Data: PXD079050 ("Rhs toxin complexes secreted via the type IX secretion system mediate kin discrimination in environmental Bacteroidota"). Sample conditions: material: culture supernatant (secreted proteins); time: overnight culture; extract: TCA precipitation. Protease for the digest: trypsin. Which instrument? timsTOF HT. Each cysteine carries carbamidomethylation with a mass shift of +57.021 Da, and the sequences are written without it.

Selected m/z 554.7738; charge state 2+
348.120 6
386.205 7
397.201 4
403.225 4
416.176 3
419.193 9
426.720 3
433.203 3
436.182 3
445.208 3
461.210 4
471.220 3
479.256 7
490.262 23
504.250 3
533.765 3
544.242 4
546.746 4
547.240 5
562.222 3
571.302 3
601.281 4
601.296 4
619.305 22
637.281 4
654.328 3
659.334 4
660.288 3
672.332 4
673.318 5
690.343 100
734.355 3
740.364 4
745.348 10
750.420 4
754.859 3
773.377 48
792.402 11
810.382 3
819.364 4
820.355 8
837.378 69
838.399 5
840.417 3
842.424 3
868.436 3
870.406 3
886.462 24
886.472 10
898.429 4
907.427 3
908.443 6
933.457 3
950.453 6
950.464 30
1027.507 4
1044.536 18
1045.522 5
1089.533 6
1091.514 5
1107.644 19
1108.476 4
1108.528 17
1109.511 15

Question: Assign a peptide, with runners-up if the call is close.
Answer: SALM(ox)AESQQK
P(correct): 0.99

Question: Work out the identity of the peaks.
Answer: 348.12 int M(ox)AE, 386.21 y3-NH3, 403.23 y3, 416.18 int AESQ, 419.19 b4, 461.21 int LM(ox)AE, 490.26 y4, 601.30 y5-H2O, 619.31 y5, 672.33 y6-H2O, 673.32 y6-NH3, 690.34 y6, 773.38 y7-CH4SO, 819.36 y7-H2O, 820.36 y7-NH3, 837.38 y7, 886.46 y8-CH4SO, 898.43 b9-CH4SO, 950.46 y8, 1108.53 precursor

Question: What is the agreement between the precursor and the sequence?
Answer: m/z (calc) = 554.7688; error = +9.0 ppm.

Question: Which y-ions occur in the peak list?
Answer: y3, y4, y5, y6, y7 and y8.